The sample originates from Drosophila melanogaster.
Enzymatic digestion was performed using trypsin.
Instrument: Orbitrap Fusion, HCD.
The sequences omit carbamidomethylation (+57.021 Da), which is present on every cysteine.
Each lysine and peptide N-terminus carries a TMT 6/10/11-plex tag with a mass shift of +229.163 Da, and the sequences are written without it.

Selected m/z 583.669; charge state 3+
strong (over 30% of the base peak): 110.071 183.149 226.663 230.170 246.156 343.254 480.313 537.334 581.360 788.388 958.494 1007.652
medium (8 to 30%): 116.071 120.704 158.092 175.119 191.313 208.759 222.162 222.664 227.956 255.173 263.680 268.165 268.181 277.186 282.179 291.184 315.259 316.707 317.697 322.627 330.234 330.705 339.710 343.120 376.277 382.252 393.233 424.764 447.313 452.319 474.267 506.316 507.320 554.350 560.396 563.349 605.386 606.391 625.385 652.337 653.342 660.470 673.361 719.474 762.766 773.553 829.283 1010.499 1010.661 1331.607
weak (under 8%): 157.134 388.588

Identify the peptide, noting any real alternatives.
LHTPLGIDQALDAR (0.99)

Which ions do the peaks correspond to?
110.07: Imm-H
158.09: y1-NH3
175.12: y1
230.17: whole tag
246.16: y2
268.17: int. PLG
282.18: b3-H2O++
291.18: b3++
315.26: a1
330.71: b4-H2O++
339.71: b4++
343.25: b1
424.76: b6++
452.32: a2
474.27: y4
480.31: b2
563.35: b3-H2O
581.36: b3
673.36: y6
788.39: y7
958.49: y9

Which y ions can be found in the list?
y1, y2, y4, y6, y7 and y9.